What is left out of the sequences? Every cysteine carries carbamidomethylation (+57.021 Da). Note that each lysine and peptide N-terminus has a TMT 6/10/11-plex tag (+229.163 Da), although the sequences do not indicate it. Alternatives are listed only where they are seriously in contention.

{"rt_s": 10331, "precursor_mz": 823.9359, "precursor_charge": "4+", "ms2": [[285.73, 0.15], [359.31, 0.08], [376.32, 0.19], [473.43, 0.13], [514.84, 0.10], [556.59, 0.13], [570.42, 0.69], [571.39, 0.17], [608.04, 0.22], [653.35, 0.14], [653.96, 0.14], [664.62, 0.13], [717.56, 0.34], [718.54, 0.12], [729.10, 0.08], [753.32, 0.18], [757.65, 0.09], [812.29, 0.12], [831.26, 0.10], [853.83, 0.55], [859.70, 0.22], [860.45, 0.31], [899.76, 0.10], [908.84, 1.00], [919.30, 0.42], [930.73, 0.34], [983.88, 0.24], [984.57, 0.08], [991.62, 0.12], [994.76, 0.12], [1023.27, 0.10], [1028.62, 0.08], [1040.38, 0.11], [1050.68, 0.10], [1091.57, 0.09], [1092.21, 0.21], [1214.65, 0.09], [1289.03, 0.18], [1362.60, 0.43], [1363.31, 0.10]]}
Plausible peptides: {"LM[Oxidation]QQNPAGELEGFQAQGHPPSLFPPK": "very likely"}
Mods: oxidation on M2
Elemental formula: C143[13C]8H232N36[15N]2O42S
Mass error: +0.9 ppm
Share of listed intensity explained: 65%
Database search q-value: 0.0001
Source protein: Arginyl-tRNA--protein transferase 1 (ATE1, O95260)
Position in protein: 220-245
Taxon: Homo sapiens
Neutral mass: 3291.714 Da
Order not shown by the fragments: M2-N5, P6-A7, G8-E9, Q14-A15, P19-L22
Identified fragments: 285.73 is y3 2+ | 376.32 is y1 | 473.43 is y2 | 514.84 is b7 2+ | 556.59 is y8 2+ | 570.42 is y3 | 571.39 is y3 isotope | 608.04 is b9 2+ | 653.35 is y10 2+ | 664.62 is b10 2+ | 717.56 is y4 | 718.54 is y4 isotope | 729.10 is b11 2+ | 757.65 is b12 2+ | 831.26 is b13 2+ | 860.45 is b5 | 919.30 is y15 2+ | 930.73 is b15 2+ | 983.88 is y16 2+ | 984.57 is y25 3+ | 994.76 is b16 2+ | 1023.27 is b17 2+ | 1028.62 is b7 | 1040.38 is y17 2+ | 1091.57 is b18 2+ | 1214.65 is b9 | 1289.03 is b22 2+ | 1362.60 is b23 2+

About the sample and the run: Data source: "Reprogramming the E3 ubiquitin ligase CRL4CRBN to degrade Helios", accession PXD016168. The sample under study is from Homo sapiens. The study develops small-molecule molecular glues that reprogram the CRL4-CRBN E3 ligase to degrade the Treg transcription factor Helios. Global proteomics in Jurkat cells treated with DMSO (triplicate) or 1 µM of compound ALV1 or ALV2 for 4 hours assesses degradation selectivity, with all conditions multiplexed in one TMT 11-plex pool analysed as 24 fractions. Experimental condition: run type: fraction series; strain: Jurkat; material: cells; health: T-cell acute lymphoblastic leukemia cell line; time: 4 hours; tmt channels: vehicle (DMSO) x3, ALV1 1 µM, ALV2 1 µM; fraction: 14. The peptides come from proteins digested with trypsin. Acquisition details: instrument Orbitrap Fusion Lumos, fragmentation CID. Fragment m/z values are accurate only to about 0.5.